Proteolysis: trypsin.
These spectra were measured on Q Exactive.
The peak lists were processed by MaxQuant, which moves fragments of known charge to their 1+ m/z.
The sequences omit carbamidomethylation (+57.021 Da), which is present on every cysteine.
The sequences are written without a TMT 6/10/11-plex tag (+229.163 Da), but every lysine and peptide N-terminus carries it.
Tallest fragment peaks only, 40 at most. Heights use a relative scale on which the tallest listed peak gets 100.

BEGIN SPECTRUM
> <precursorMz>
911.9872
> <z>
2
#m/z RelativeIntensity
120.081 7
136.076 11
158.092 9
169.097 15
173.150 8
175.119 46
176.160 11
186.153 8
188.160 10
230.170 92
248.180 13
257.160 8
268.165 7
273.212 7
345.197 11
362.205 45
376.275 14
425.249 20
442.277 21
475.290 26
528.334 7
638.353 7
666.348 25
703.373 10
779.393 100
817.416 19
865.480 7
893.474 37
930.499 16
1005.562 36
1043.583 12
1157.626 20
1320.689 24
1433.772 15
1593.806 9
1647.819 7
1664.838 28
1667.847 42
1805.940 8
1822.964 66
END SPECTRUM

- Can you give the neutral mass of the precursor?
  The m/z less the proton mass (1.00728), all multiplied by 2, is 1821.960 Da.

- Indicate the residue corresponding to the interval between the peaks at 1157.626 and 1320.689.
  The gap comes to 163.063. The residue that fits is tyrosine (Y), residue mass 163.063.

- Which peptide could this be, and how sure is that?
    CIYNLLNSSSPAVR, probability 99%

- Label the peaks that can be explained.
  175.119: y1
442.277: y4
703.373: y7
817.416: y8
930.499: y9
1043.583: y10
1157.626: y11
1320.689: y12
1433.772: y13
666.348: b3
893.474: b5
158.092: y1-NH3
257.160: y2-NH3
425.249: y4-NH3
362.205: a1
475.290: a2
638.353: a3
865.480: a5
1822.964: p
169.097: int(PA)
268.165: int(PAV)
136.076: Imm-Y
230.170: cleaved tag

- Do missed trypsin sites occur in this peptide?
  None were missed.

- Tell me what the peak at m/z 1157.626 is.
  Ion y11 is the peak at m/z 1157.626: the last 11 residues (NLLNSSSPAVR), charge 1+.